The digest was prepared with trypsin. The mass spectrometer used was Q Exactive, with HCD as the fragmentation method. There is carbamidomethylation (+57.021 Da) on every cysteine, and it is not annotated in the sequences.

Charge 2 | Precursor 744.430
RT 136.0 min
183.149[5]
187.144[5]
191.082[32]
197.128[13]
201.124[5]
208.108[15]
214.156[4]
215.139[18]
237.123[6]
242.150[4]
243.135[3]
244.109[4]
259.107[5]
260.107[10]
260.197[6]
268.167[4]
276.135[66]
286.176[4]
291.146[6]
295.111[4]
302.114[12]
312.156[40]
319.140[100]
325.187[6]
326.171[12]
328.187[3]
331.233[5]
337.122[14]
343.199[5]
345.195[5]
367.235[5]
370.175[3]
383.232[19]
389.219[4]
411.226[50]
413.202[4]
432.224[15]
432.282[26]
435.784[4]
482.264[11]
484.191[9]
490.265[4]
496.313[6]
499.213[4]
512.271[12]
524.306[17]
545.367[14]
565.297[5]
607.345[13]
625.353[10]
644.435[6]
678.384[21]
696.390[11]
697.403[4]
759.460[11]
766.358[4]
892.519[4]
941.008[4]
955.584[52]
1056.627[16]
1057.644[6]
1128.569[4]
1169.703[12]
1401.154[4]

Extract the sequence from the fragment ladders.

The neutral mass calculated from the precursor m/z 744.430 and charge 2+ is 1486.845 Da.

y ladder from the C-terminus, baseline water + proton = 19.018:
y2 260.197: +241.179 = a gap (could be K + L/I, in either order)
y3 331.233: +71.036 = A
y4 432.282: +101.049 = T
y5 545.367: +113.085 = L/I
y6 644.435: +99.068 = V
y7 759.460: +115.025 = D
y9 955.584: +196.124 = a gap (could be P + V, in either order)
y10 1056.627: +101.043 = T
Beyond the last y ion, up to the whole peptide (MH+): 431.23 = a gap, left open

b series | from N-terminus | start H+ (1.007):
b1 191.082: +190.075 = F with the terminal +43.01
b2 319.140: +128.058 = Q
b3 432.224: +113.084 = L/I

That gives (carb)-FQLT[196.124 Da]DVLTA[241.179 Da]; these steps do not settle the rest. L stands for leucine or isoleucine, which have the same mass.

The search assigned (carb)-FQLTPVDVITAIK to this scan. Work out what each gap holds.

- PV: calculated 196.121, observed 196.124
- IK: calculated 241.179, observed 241.179
Whole peptide: calculated 1486.840 Da, measured 1486.845.

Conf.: high, 90%
Fragment annotation: 191.082 = b1, 260.197 = y2, 268.167 = internal-ITA-H2O, 286.176 = internal-ITA, 291.146 = a2, 302.114 = b2-NH3, 312.156 = internal-PVD, 319.140 = b2, 325.187 = internal-QLT-H2O, 328.187 = internal-DVI, 331.233 = y3, 343.199 = internal-QLT, 411.226 = internal-PVDV, 413.202 = internal-TPVD, 432.224 = b3, 432.282 = y4, 524.306 = internal-PVDVI, 545.367 = y5, 625.353 = internal-PVDVIT, 644.435 = y6, 759.460 = y7, 955.584 = y9, 1056.627 = y10